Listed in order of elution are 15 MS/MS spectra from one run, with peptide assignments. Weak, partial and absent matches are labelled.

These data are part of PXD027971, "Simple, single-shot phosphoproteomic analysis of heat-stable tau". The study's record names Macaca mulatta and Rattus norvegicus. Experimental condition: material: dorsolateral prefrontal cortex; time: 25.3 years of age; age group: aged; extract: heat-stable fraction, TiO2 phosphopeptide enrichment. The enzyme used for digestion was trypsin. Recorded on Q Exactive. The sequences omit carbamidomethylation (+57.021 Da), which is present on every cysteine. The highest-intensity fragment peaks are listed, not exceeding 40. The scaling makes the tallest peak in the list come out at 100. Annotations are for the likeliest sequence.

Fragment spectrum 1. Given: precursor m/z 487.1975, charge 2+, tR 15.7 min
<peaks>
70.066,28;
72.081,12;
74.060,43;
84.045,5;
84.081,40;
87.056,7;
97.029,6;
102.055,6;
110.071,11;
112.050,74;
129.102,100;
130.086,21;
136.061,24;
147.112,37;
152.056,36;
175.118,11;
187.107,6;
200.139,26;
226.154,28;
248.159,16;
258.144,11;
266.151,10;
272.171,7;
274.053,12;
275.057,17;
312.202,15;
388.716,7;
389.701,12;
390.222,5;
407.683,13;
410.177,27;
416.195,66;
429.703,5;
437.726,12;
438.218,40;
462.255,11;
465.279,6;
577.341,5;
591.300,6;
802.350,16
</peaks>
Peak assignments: 147.112 is y1 +K; 248.159 is y2 +T; 462.255 is y4 +DV; 591.300 is y5 +E; 129.102 is y1-H2O; 130.086 is y1-NH3; 74.060 is a1; 72.081 is immonium V; 84.045 is immonium E-H2O; 84.081 is immonium K-NH3; 87.056 is immonium N; 102.055 is immonium E
Interpretation: TS[+79.9663]NEDVTK
Match confidence: fair, 80%
Could also be: T[+79.9663]SNEDVTK [speculative, 20%]
Protein's organism: Macaca mulatta

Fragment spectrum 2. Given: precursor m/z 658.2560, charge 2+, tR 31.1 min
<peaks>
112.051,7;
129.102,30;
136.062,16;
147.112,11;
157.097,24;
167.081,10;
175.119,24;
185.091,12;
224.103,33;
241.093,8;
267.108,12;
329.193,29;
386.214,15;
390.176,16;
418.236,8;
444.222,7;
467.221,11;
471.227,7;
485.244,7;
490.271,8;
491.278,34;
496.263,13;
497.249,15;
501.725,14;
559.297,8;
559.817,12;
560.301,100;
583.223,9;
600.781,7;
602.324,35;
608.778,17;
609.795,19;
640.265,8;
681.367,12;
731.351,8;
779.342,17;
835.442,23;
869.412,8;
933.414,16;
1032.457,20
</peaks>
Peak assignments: 175.119 is y1 +R; 329.193 is y3 +PG; 583.223 is y5 +SS[+79.9663]; 779.342 is y7 +PV; 390.176 is y7 2+; 933.414 is y9 +PG; 485.244 is y5-H3PO4; 681.367 is y7-H3PO4; 835.442 is y9-H3PO4; 501.725 is y10-H3PO4 2+
Interpretation: NTS[+79.9663]PGPVSS[+79.9663]PGR
Match confidence: fair, 70%
Could also be: NTS[+79.9663]PGPVS[+79.9663]SPGR [speculative, 20%]; NT[+79.9663]SPGPVSS[+79.9663]PGR [speculative, 5%]
Protein's organism: Macaca mulatta

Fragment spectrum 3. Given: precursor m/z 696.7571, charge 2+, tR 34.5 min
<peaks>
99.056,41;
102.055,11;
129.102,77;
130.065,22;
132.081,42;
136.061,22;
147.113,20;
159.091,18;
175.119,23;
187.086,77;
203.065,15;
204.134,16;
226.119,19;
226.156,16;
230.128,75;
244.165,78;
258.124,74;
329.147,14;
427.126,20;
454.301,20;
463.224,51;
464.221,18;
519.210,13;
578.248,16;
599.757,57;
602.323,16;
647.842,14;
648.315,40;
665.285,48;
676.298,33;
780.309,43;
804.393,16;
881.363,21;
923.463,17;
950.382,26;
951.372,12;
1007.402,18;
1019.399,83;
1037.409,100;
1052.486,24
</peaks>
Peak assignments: 175.119 is y1 +R; 463.224 is y4 +SSN; 578.248 is y5 +D; 665.285 is y6 +S; 780.309 is y7 +D; 881.363 is y8 +T; 258.124 is b2 +AW; 950.382 is y9-H3PO4; 1037.409 is y10-H3PO4; 519.210 is y10-H3PO4 2+; 230.128 is a2; 159.091 is immonium W
Interpretation: AWSS[+79.9663]TDSDSSNR
Match confidence: good, 90%
Could also be: AWS[+79.9663]STDSDSSNR [speculative, 10%]
Precursor error: +0.4 ppm; Matched intensity: 37%; Bonds covered: 7 of 11

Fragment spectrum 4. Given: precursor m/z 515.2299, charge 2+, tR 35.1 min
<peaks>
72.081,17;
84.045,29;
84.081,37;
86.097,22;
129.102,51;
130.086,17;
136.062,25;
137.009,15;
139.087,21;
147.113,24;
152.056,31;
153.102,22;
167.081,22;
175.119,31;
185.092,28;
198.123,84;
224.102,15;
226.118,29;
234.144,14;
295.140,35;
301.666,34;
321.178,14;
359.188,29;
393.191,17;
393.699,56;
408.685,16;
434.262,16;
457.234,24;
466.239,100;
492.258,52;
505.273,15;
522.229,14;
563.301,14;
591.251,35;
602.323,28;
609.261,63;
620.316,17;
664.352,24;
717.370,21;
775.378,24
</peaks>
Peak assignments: 147.113 is y1 +K; 234.144 is y2 +S; 321.178 is y3 +S; 434.262 is y4 +L; 563.301 is y5 +E; 664.352 is y6 +T; 129.102 is y1-H2O; 130.086 is y1-NH3; 167.081 is b2-H3PO4; 466.239 is prec-H3PO4 2+; 84.045 is immonium E-H2O; 84.081 is immonium K-NH3; 86.097 is immonium L/I
Interpretation: S[+79.9663]PTTELSSK
Match confidence: good, 95%
Could also be: SPT[+79.9663]TELSSK [speculative, 5%]
Precursor error: +2.5 ppm; Matched intensity: 33%; Bonds covered: 6 of 8

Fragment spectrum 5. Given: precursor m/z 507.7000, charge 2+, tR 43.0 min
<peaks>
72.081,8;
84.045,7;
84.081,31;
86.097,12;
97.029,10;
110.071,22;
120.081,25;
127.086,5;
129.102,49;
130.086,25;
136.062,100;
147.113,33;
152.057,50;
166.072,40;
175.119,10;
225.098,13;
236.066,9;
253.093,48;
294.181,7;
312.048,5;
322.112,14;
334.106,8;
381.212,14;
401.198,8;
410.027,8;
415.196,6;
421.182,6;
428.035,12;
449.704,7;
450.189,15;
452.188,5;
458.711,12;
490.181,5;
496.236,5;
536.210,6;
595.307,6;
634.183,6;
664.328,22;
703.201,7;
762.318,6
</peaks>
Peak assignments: 147.113 is y1 +K; 294.181 is y2 +F; 381.212 is y3 +S; 496.236 is y4 +D; 595.307 is y5 +V; 450.189 is y7 2+ +HS[+79.9663]; 253.093 is b2 +DH; 634.183 is b5 +S[+79.9663]VD; 129.102 is y1-H2O; 130.086 is y1-NH3; 664.328 is y6-H3PO4; 401.198 is y7-H3PO4 2+; 322.112 is b3-H3PO4; 421.182 is b4-H3PO4; 536.210 is b5-H3PO4; 703.201 is b6-H2O; 225.098 is a2; 458.711 is prec-H3PO4 2+; 72.081 is immonium V; 84.081 is immonium K-NH3; 110.071 is immonium H; 120.081 is immonium F
Interpretation: DHS[+79.9663]VDSFK
Match confidence: firm, 99%
Precursor error: -0.1 ppm; Matched intensity: 55%; Bonds covered: 7 of 7

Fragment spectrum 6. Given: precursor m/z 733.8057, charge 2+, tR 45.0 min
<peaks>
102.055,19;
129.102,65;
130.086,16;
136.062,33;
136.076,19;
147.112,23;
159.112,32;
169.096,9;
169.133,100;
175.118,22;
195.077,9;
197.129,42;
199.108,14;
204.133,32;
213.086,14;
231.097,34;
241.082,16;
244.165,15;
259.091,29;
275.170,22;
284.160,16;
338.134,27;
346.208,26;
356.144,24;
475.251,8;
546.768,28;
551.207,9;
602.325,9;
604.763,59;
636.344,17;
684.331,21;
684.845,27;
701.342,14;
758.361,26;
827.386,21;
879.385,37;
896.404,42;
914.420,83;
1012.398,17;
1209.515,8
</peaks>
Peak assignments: 147.112 is y1 +K; 204.133 is y2 +G; 275.170 is y3 +A; 346.208 is y4 +A; 475.251 is y5 +E; 701.342 is y7 +PE; 758.361 is y8 +G; 1012.398 is y10 +SS[+79.9663]; 604.763 is y12 2+ +PV; 259.091 is b2 +EE; 356.144 is b3 +P; 129.102 is y1-H2O; 130.086 is y1-NH3; 827.386 is y9-H3PO4; 914.420 is y10-H3PO4; 241.082 is b2-H2O; 338.134 is b3-H2O; 102.055 is a1; 231.097 is a2; 169.133 is internal PV-CO; 197.129 is internal PV; 284.160 is internal PVS
Interpretation: EEPVSS[+79.9663]GPEEAAGK
Match confidence: good, 90%
Could also be: EEPVS[+79.9663]SGPEEAAGK [speculative, 10%]
Precursor error: -0.4 ppm; Matched intensity: 66%; Bonds covered: 10 of 13; Protein's organism: Macaca mulatta

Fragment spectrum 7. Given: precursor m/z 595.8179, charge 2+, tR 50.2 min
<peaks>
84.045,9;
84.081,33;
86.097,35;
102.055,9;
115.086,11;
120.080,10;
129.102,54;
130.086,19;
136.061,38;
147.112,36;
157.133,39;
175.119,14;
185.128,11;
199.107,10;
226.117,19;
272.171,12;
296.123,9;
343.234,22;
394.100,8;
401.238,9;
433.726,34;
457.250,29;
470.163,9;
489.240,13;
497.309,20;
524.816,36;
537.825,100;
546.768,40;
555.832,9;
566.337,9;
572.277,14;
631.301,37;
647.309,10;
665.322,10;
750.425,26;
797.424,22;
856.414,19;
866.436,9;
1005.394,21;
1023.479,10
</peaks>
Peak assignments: 147.112 is y1 +K; 343.234 is y3 +PV; 866.436 is y7; 433.726 is y7 2+; 566.337 is b5; 129.102 is y1-H2O; 130.086 is y1-NH3; 750.425 is b7-H3PO4; 84.045 is immonium Q-NH3; 84.081 is immonium K-NH3; 86.097 is immonium L/I
Interpretation: RAPQITT[+79.9663]PVK
Match confidence: tentative, 50%
Could also be: RAPQIT[+79.9663]TPVK [speculative, 35%]

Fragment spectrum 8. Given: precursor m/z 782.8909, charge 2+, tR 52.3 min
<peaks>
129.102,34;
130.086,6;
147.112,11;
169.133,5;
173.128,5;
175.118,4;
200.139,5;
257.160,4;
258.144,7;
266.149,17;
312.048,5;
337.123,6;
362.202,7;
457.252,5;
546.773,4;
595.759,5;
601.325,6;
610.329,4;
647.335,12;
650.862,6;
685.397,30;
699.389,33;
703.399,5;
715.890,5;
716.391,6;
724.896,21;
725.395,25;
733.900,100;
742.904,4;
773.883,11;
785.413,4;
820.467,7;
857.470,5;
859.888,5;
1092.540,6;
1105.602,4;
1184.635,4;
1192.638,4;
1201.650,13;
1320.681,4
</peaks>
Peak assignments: 147.112 is y1 +K; 362.202 is y3 +SQ; 647.335 is y6 +PST; 857.470 is y8 +PL; 1201.650 is y11 +STR; 601.325 is y11 2+; 650.862 is y12 2+ +V; 699.389 is y13 2+ +P; 129.102 is y1-H2O; 130.086 is y1-NH3; 257.160 is y2-H2O; 258.144 is y2-NH3; 266.149 is b3-H3PO4; 610.329 is b6-H3PO4; 820.467 is b8-H3PO4; 1105.602 is b11-H3PO4; 1192.638 is b12-H3PO4; 1320.681 is b13-H3PO4; 733.900 is prec-H3PO4 2+; 773.883 is prec-H2O 2+
Interpretation: S[+79.9663]PVSTRPLPSTSQK
Match confidence: firm, 99%
Precursor error: +0.9 ppm; Matched intensity: 65%; Bonds covered: 7 of 13; Protein's organism: Macaca mulatta

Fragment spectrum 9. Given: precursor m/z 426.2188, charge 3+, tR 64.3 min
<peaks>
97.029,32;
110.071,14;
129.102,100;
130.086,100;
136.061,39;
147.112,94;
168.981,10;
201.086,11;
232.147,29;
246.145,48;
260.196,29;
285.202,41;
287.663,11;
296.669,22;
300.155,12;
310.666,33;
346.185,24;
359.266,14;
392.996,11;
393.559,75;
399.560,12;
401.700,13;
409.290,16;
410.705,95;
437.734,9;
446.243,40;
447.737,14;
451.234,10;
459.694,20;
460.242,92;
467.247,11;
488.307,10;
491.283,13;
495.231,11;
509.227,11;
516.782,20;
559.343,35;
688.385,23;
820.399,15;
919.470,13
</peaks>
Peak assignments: 147.112 is y1 +K; 260.196 is y2 +L; 359.266 is y3 +V; 488.307 is y4 +E; 559.343 is y5 +A; 688.385 is y6 +E; 285.202 is b2 +RK; 459.694 is b7 2+; 509.227 is b8 2+ +V; 129.102 is y1-H2O; 130.086 is y1-NH3; 447.737 is y8-H3PO4 2+; 491.283 is b4-H3PO4; 246.145 is b4-H3PO4 2+; 310.666 is b5-H3PO4 2+; 346.185 is b6-H3PO4 2+; 820.399 is b7-H3PO4; 410.705 is b7-H3PO4 2+; 919.470 is b8-H3PO4; 460.242 is b8-H3PO4 2+; 516.782 is b9-H3PO4 2+; 393.559 is prec-H3PO4 3+; 201.086 is internal EA; 300.155 is internal AEV; 110.071 is immonium H
Interpretation: RKS[+79.9663]HEAEVLK
Match confidence: firm, 99%
Precursor error: +0.7 ppm; Matched intensity: 78%; Bonds covered: 7 of 9

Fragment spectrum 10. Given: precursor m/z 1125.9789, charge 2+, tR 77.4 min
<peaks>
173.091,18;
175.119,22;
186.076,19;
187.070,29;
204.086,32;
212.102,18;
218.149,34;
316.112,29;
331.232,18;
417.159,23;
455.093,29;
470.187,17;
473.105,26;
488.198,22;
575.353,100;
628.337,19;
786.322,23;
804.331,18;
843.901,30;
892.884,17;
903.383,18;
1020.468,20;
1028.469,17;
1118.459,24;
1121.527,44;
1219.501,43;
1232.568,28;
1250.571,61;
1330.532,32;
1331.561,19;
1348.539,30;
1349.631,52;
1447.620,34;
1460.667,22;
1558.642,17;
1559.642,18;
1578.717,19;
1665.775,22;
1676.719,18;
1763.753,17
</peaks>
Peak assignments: 218.149 is y2 +AK; 331.232 is y3 +L; 575.353 is y5 +PF; 1118.459 is y9; 1219.501 is y10 +T; 1348.539 is y11 +E; 1447.620 is y12 +V; 1676.719 is y14 +TQ; 1763.753 is y15 +S; 173.091 is b2 +AT; 488.198 is b5 +GEE; 804.331 is b8 +STQ; 1020.468 is y9-H3PO4; 1121.527 is y10-H3PO4; 1250.571 is y11-H3PO4; 1330.532 is y11-H2O; 1349.631 is y12-H3PO4; 1558.642 is y13-NH3; 1665.775 is y15-H3PO4; 212.102 is b3-H2O; 470.187 is b5-H2O; 786.322 is b8-H2O; 187.070 is internal GE; 316.112 is internal GEE; 417.159 is internal TGEE; 1559.642 is y13-NH3 13C
Interpretation: ATGEESTQVETSCES[+79.9663]PFLAK
Match confidence: good, 95%
Precursor error: +1.5 ppm; Matched intensity: 71%; Bonds covered: 10 of 19

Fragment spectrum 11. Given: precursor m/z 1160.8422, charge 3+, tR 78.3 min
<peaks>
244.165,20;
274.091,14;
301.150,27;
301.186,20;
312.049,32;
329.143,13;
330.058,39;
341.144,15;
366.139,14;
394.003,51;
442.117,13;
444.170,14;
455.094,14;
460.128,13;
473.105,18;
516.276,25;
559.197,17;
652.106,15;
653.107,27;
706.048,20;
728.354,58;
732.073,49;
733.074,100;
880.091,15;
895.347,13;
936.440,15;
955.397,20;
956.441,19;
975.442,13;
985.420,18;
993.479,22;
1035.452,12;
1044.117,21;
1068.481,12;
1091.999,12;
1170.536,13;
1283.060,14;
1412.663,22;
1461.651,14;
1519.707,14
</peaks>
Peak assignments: 244.165 is y2 +PK; 301.186 is y3 +G; 516.276 is y5 +TN; 728.354 is y7 +PD; 895.347 is y8 +S[+79.9663]; 985.420 is y19 2+; 1170.536 is y23 2+; 1461.651 is y28 2+; 329.143 is b4; 444.170 is b5 +D; 559.197 is b6 +D; 1283.060 is y25-NH3 2+; 1412.663 is y28-H3PO4 2+; 301.150 is a4; 341.144 is internal PEN
Interpretation: GGDVDDPENQNSALVDTDASGGLTKES[+79.9663]PDTNGPK
Match confidence: good, 85%
Precursor error: +5.7 ppm; Matched intensity: 34%; Bonds covered: 10 of 33

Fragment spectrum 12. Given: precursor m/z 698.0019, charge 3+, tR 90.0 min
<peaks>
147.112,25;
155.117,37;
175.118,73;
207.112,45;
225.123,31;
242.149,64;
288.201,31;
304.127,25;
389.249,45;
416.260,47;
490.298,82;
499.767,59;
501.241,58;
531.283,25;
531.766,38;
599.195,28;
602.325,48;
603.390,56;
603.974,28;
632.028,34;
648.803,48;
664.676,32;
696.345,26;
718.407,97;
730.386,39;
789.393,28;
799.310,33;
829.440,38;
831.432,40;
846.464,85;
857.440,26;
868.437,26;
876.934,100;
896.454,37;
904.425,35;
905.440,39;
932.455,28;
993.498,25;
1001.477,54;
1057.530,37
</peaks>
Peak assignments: 175.118 is y1 +R; 416.260 is y3 +LQ; 531.283 is y4 +D; 602.325 is y5 +A; 730.386 is y6 +Q; 831.432 is y7 +T; 1057.530 is y9 +PE; 242.149 is b2 +LQ; 876.934 is y15-H3PO4 2+; 225.123 is b2-NH3
Interpretation: LQLERPMS[+79.9663]PETQADLQR
Match confidence: firm, 99%
Precursor error: +0.9 ppm; Matched intensity: 29%; Bonds covered: 8 of 16; Protein's organism: Macaca mulatta

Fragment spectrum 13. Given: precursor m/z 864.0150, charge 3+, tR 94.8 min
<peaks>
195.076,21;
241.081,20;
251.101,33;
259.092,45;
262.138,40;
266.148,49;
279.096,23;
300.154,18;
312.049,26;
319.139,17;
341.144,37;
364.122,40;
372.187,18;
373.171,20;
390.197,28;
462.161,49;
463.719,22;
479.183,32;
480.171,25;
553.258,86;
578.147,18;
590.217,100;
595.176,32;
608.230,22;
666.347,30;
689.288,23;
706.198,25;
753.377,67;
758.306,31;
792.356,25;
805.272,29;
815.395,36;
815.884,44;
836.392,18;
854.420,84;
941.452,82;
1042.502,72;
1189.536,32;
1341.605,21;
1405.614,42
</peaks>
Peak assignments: 262.138 is y2 +DK; 390.197 is y3 +Q; 553.258 is y4 +Y; 666.347 is y5 +L; 753.377 is y6 +S; 854.420 is y7 +T; 941.452 is y8 +S; 1042.502 is y9 +T; 1189.536 is y10 +M[+15.9949]; 1405.614 is y12 +SE; 595.176 is b5; 372.187 is y3-H2O; 373.171 is y3-NH3; 1341.605 is y12-CH4SO; 792.356 is y14-H2O 2+; 578.147 is b5-NH3; 706.198 is b6-NH3; 805.272 is b7-NH3; 341.144 is internal PDQ
Interpretation: QSS[+79.9663]PDQVS[+79.9663]PVSEM[+15.9949]TSTSLYQDK
Match confidence: fair, 75%
Could also be: QS[+79.9663]SPDQVS[+79.9663]PVSEM[+15.9949]TSTSLYQDK [speculative, 20%]

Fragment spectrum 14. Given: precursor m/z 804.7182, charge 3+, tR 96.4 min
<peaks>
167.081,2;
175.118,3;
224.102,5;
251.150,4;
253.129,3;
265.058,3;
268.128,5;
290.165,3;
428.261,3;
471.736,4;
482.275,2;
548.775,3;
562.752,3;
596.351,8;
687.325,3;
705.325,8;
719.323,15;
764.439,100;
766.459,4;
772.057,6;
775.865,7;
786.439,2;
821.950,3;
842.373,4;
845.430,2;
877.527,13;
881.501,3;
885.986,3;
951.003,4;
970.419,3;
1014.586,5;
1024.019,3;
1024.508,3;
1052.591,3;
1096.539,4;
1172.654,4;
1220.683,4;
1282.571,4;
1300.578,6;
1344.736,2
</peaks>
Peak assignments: 175.118 is y1 +R; 428.261 is y4 +PVG; 596.351 is y6 +PA; 764.439 is y8 +PA; 877.527 is y9 +L; 1014.586 is y10 +H; 1172.654 is y12 +SA; 1344.736 is y14 +TA; 786.439 is y16 2+ +VQ; 821.950 is y17 2+ +A; 885.986 is y18 2+ +Q; 1024.019 is y20 2+ +M[+15.9949]E; 265.058 is b2 +S[+79.9663]P; 482.275 is y5-NH3; 290.165 is y6-NH3 2+; 167.081 is b2-H3PO4; 268.128 is b3-H3PO4; 842.373 is b8-H3PO4; 970.419 is b9-H3PO4; 1300.578 is b13-H3PO4; 719.323 is b14-H3PO4 2+; 775.865 is b15-H3PO4 2+; 772.057 is prec-H3PO4 3+; 251.150 is internal HL
Interpretation: S[+79.9663]PTM[+15.9949]EQAVQTASAHLPAPAPVGR
Match confidence: firm, 98%
Precursor error: +1.0 ppm; Matched intensity: 78%; Bonds covered: 13 of 22

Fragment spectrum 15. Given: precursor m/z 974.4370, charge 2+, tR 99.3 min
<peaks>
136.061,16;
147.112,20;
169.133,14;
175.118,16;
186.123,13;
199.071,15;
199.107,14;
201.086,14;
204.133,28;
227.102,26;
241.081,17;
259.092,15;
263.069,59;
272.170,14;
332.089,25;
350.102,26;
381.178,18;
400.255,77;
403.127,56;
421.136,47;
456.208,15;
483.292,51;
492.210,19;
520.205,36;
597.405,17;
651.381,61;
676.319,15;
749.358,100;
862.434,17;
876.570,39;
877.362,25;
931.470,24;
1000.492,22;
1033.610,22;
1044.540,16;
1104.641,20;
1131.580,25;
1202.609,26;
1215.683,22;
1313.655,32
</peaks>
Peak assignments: 147.112 is y1 +K; 204.133 is y2 +G; 400.255 is y4 +PV; 749.358 is y7 +PAT[+79.9663]; 862.434 is y8 +L; 263.069 is b2 +M[+15.9949]D; 350.102 is b3 +S; 421.136 is b4 +A; 520.205 is b5 +V; 186.123 is y2-H2O; 483.292 is y5-H3PO4; 651.381 is y7-H3PO4; 931.470 is y9-H3PO4; 1044.540 is y10-H3PO4; 1131.580 is y11-H3PO4; 1202.609 is y12-H3PO4; 199.071 is b2-CH4SO; 332.089 is b3-H2O; 403.127 is b4-H2O; 456.208 is b5-CH4SO; 492.210 is a5
Interpretation: M[+15.9949]DSAVQASLS[+79.9663]LPAT[+79.9663]PVGK
Match confidence: fair, 75%
Could also be: M[+15.9949]DSAVQAS[+79.9663]LSLPAT[+79.9663]PVGK [speculative, 15%]